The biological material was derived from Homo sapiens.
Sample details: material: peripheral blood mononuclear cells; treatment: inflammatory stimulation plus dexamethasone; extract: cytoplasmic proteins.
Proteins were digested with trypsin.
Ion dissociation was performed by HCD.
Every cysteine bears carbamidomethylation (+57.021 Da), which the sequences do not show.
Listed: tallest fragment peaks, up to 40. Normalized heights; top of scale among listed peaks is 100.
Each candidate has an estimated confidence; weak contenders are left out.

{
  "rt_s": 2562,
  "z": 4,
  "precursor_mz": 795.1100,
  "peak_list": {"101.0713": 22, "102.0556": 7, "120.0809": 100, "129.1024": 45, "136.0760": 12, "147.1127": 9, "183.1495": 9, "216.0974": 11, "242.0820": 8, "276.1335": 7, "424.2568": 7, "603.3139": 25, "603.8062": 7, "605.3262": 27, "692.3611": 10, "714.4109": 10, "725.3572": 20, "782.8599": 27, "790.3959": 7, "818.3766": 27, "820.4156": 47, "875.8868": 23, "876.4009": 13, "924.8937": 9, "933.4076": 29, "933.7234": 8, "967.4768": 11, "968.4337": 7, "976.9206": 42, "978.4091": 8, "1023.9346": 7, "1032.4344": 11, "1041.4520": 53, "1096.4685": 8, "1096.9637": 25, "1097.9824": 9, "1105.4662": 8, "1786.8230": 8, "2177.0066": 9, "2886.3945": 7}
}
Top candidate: KVVDYSQFQESDDADEDYGRDSGPPTKK isolated at M+1 (80%); or KVVDYSQFQ[Deamidated]ESDDADEDYGRDSGPPTKK (10%)
Source protein: Nuclear ubiquitous casein and cyclin-dependent kinase substrate 1 (NUCKS1, Q9H1E3)
Matched peaks for the leading candidate: 120.0809 [imm F], 1041.4520 [y19^2], 820.4156 [b7], 129.1024 [y1-18], 976.9206 [y18^2], 933.4076 [y17^2], 782.8599 [y14^2], 818.3766 [y15^2], 605.3262 [b5], 603.3139 [y11^2], 1096.9637 [y20-17^2], 875.8868 [y16^2], 101.0713 [imm Q], 725.3572 [y13^2], 136.0760 [imm Y], 216.0974 [int(SQ)], 1032.4344 [y19-18^2], 967.4768 [b8], 714.4109 [y7], 692.3611 [b6], 924.8937 [y17-17^2], 147.1127 [y1], 1096.4685 [b19^2], 1105.4662 [y20^2], 424.2568 [b4-18], 276.1335 [int(QF)], 102.0556 [imm E]